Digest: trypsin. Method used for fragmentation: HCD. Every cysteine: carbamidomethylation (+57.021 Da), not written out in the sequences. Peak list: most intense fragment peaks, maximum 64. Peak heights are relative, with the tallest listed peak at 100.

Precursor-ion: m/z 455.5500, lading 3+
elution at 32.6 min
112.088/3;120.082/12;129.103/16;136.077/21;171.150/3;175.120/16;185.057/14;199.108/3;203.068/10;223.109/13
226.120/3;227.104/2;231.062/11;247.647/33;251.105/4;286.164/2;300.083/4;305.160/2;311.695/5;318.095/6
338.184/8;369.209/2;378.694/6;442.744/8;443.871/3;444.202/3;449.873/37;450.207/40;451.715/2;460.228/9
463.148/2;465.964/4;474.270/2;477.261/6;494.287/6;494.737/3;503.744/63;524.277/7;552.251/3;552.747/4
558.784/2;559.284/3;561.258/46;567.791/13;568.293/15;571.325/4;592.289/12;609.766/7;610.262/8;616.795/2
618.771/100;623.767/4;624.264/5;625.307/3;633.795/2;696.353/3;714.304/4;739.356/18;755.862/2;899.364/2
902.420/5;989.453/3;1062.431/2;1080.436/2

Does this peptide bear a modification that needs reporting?
Nope.

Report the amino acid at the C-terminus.
Arginine, written R.

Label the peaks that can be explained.
y(1) +R = 175.120, y(2) +Y = 338.184, y(3) +R = 494.287, y(3)++ = 247.647, y(4)++ +D = 305.160, y(5)++ +F = 378.694, y(6)++ +Y = 460.228, y(7)++ +S = 503.744, y(8)++ +D = 561.258, y(9)++ +D = 618.771, y(3)-NH3 = 477.261, y(4)-NH3 = 592.289, y(5)-NH3 = 739.356, y(6)-NH3 = 902.420, y(6)-NH3++ = 451.715, y(7)-NH3 = 989.453, y(7)-H2O++ = 494.737, y(8)-H2O++ = 552.251, y(8)-NH3++ = 552.747, y(9)-H2O++ = 609.766, y(9)-NH3++ = 610.262, b(2)-H2O = 226.120, b(2)-NH3 = 227.104, precursor-NH3+++ = 449.873, internal DS-H2O = 185.057, internal DS = 203.068, internal SY-CO = 223.109, internal DD = 231.062, internal SY = 251.105, internal DDS-H2O = 300.083, internal DDS = 318.095, imm R-NH3 = 112.088, imm F = 120.082, imm Y = 136.077, precursor-NH3+++ M+1 = 450.207

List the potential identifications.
{"KDDSYFDRYR": "99%"}

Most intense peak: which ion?
The ion y(9)++ gives the peak at m/z 618.771; it corresponds to the last 9 residues (DDSYFDRYR), charge 2+.

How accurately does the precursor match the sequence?
The error is +9.1 ppm relative to the theoretical m/z of 455.5458.